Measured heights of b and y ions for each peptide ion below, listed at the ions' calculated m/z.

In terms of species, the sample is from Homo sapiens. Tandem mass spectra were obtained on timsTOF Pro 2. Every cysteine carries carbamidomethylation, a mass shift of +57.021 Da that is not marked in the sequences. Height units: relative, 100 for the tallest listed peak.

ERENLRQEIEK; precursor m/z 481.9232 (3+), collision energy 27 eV
276.155	8	y2
286.151	29	b2
389.239	28	y3
399.714	9	b6^2
463.744	39	b7^2
528.265	54	b8^2
529.237	53	b4
579.809	32	y9^2
584.807	61	b9^2
642.321	10	b5
646.341	23	y5
649.328	100	b10^2
798.422	4	b6

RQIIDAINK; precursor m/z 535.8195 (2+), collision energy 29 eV
261.156	16	y2
285.167	5	b2
374.240	11	y3
398.251	16	b3
445.277	27	y4
511.335	20	b4
560.304	7	y5
626.362	77	b5
673.388	5	y6
697.399	100	b6
786.472	4	y7
810.483	81	b7
914.531	4	y8
924.526	38	b8

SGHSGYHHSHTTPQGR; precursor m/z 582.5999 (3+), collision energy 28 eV
457.252	36	y4
659.347	14	y6
732.840	100	y13^2
786.340	57	b15^2
796.406	23	y7
863.354	21	b8
883.438	25	y8

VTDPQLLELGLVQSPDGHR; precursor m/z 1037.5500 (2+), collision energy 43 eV
369.199	81	y3
541.262	59	b5
581.279	53	y5
668.311	96	y6
796.370	66	y7
895.438	31	y8
896.472	100	b8
1065.544	74	y10
1066.578	38	b10
1420.754	60	y13

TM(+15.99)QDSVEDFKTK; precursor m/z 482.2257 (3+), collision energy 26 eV
248.160	37	y2
377.149	64	b3
384.200	85	y6^2
492.176	63	b4
523.324	76	y4
579.208	66	b5
598.793	38	y10^2
638.351	27	y5
649.782	63	b11^2
672.311	100	y11^2
767.393	97	y6
866.462	44	y7
953.494	29	y8

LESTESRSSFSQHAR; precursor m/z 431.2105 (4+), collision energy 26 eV
246.156	29	y2
299.656	35	y5^2
383.215	100	y3
511.274	51	y4
581.789	41	y10^2
598.306	36	y5
646.311	87	y11^2
696.834	44	y12^2
740.350	70	y13^2
745.374	20	y6
919.438	33	y8

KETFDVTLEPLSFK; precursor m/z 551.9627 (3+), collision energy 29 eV
359.193	23	b3
381.213	29	y3
411.206	38	b7^2
417.242	35	y7^2
494.297	23	y4
506.261	23	b4
532.269	29	b9^2
591.350	69	y5
621.288	100	b5
720.356	37	b6
720.393	32	y6
821.404	21	b7
833.477	37	y7
934.488	26	b8
934.524	17	y8
1033.593	17	y9
1063.531	21	b9

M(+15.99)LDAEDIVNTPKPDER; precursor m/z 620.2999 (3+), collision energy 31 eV
304.162	50	y2
376.154	60	b3
516.241	56	y4
584.820	77	y10^2
642.333	100	y11^2
706.854	54	y12^2
741.389	86	y6
742.373	35	y13^2
799.886	76	y14^2
842.437	49	y7
956.480	25	y8
1055.548	11	y9

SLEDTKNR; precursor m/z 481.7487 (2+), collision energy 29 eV
289.162	47	y2
417.257	35	y3
518.305	100	y4
633.331	56	y5
762.374	42	y6
875.458	25	y7

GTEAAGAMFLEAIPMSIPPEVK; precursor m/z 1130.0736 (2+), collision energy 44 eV
246.181	44	y2
430.193	22	b5
472.277	12	y4
558.252	47	b7
569.329	100	y5
682.413	41	y6
689.292	33	b8
769.445	22	y7
836.361	6	b9
900.486	26	y8
949.445	67	b10
997.539	65	y9
1078.487	30	b11
1110.623	13	y10
1149.525	27	b12
1181.660	28	y11
1262.609	27	b13
1310.702	23	y12
1423.786	30	y13
1570.855	15	y14
1690.818	20	b17

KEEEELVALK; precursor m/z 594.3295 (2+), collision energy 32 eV
331.234	42	y3
430.302	72	y4
516.230	48	b4
645.273	51	b5
672.429	41	y6
758.357	100	b6
801.472	42	y7
857.425	40	b7
928.462	49	b8
930.514	44	y8
1041.546	43	b9
1059.557	62	y9

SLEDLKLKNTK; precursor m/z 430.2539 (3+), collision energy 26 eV
362.203	84	y3
422.784	100	y7^2
480.298	58	y8^2
490.298	50	y4
544.819	95	y9^2
601.361	95	y10^2
603.382	58	y5
731.477	73	y6
844.561	50	y7
959.588	34	y8

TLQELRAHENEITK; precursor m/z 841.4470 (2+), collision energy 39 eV
248.160	64	y2
361.245	80	y3
472.240	100	b4
490.287	39	y4
585.324	33	b5
604.330	76	y5
733.373	62	y6
741.425	57	b6
812.462	8	b7
870.432	59	y7
941.469	35	y8
949.521	63	b8
1078.564	59	b9
1097.570	29	y9
1192.607	18	b10
1210.654	57	y10
1321.650	33	b11
1339.696	33	y11
1434.734	27	b12
1467.755	27	y12
1535.781	34	b13

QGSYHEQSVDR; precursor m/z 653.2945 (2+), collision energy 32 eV
273.119	42	b3
290.146	58	y2
389.214	46	y3
476.246	43	y4
573.242	80	b5
604.305	51	y5
702.284	76	b6
733.348	75	y6
830.343	19	b7
870.406	100	y7
917.375	24	b8
1033.470	75	y8
1120.502	39	y9
1131.470	69	b10